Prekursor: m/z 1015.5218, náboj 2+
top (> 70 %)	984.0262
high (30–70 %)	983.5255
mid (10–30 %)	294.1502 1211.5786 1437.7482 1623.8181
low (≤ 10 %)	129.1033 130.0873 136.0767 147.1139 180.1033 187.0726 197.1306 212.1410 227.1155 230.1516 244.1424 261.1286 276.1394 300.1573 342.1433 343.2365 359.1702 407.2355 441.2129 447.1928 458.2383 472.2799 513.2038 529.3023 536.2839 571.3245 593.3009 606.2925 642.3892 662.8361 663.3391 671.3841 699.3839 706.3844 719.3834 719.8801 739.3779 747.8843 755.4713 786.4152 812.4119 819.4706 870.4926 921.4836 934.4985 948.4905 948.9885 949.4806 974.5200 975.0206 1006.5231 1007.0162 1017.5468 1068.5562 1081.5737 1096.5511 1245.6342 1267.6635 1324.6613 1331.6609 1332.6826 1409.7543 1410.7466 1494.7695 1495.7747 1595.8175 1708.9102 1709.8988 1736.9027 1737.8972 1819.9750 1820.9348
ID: SRDVLQSYFDLLGELM(+15.99)K
P(correct): 99%
Competing matches: none close
Mods: oxidation on M16; Elemental formula: C90H144N22O29S; Calculated mass: 2029.0190 Da; Mass error: +4.9 ppm; Share of listed intensity explained: 93%; Taxon: Homo sapiens
Labelled peaks: y1 +K (147.11); y2 +M(+15.99) (294.15); y3 +L (407.24); y4 +E (536.28); y5 +G (593.30); y6 +L (706.38); y7 +L (819.47); y8 +D (934.50); y9 +F (1081.57); y11 +SY (1331.66); b2 +SR (244.14); b3 +D (359.17); b4 +V (458.24); b5 +L (571.32); b6 +Q (699.38); b7 +S (786.42); b8 +Y (949.48); b9 +F (1096.55); b10 +D (1211.58); b10++ (606.29); b11 +L (1324.66); b11++ (662.84); b12 +L (1437.75); b12++ (719.38); b13 +G (1494.77); b13++ (747.88); b14 +E (1623.82); b14++ (812.41); b15 +L (1736.90); y1-H2O (129.10); y1-NH3 (130.09); y2-CH4SO (230.15); y2-H2O (276.14); y3-CH4SO (343.24); y4-CH4SO (472.28); y5-CH4SO (529.30); y6-CH4SO (642.39); y7-CH4SO (755.47); y11-CH4SO (1267.66); b2-NH3 (227.12); b3-NH3 (342.14); b4-NH3 (441.21); b13-NH3++ (739.38); a6 (671.38); a8 (921.48); a9 (1068.56); a12 (1409.75); a14 (1595.82); a15 (1708.91); prec-CH4SO++ (983.53); prec-H2O++ (1006.52); prec-NH3++ (1007.02); LGE internal (300.16); GELM(+15.99) internal (447.19); SYFD internal (513.20); immonium Y (136.08); b11++ iso1 (663.34); b12++ iso1 (719.88); prec-CH4SO++ iso1 (984.03); a12 iso1 (1410.75); b13 iso1 (1495.77); b15 iso1 (1737.90)

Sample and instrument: Sample organism: Homo sapiens. Digestion: trypsin. Fragmentation type: HCD.